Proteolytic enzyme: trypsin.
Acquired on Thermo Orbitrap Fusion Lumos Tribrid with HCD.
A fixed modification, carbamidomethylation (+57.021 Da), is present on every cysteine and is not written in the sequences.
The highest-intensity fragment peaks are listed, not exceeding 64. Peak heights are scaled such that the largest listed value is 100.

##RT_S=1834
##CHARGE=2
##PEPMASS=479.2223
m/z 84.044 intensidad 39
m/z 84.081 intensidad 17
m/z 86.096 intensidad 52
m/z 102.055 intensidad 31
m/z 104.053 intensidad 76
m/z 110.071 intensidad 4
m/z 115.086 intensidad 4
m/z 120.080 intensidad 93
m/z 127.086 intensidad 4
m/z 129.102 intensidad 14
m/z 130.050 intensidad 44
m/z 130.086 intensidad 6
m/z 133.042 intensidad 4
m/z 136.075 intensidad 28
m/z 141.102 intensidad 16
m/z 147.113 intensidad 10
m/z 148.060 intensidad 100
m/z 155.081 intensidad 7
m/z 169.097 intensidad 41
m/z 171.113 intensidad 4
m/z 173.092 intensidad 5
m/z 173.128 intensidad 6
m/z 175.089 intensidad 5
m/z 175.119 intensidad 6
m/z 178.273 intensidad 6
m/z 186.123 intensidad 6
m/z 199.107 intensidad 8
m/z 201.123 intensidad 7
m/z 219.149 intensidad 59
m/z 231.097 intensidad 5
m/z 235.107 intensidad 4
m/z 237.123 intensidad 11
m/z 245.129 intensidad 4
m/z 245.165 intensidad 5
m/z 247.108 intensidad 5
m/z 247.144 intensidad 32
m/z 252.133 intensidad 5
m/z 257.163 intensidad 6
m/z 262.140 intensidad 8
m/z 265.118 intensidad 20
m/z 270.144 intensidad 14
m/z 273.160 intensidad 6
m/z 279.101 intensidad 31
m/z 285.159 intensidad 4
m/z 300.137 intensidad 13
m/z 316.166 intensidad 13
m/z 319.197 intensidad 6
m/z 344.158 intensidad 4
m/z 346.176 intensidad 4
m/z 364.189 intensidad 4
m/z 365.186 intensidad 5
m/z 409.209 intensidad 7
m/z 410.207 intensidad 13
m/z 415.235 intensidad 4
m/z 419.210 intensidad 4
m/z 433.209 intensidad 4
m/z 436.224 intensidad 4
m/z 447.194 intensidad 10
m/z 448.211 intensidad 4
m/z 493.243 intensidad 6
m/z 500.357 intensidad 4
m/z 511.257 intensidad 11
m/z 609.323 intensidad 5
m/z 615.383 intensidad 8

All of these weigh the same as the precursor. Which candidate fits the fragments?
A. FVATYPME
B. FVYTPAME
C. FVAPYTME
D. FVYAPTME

Best fit: B
For the b and y ions, the match counts are 3 for A, 6 for B, 4 for C and 4 for D.

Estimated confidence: good, 95%
Annotated peaks:
- 148.060: y1
- 120.080: imm F
- 104.053: imm M
- 219.149: a2
- 130.050: y1-18
- 169.097: PA internal
- 84.044: imm E-18
- 247.144: b2
- 279.101: y2
- 102.055: imm E
- 136.075: imm Y
- 265.118: YT internal
- 141.102: PA-28 internal
- 270.144: TPA internal
- 410.207: b3
- 300.137: PAM internal
- 237.123: YT-28 internal
- 511.257: b4
- 447.194: y4
- 199.107: TP internal
- 493.243: b4-18
- 247.108: YT-18 internal
- 252.133: TPA-18 internal
- 433.209: YTPA internal
- 346.176: VYT-18 internal
- 364.189: VYT internal
- 171.113: TP-28 internal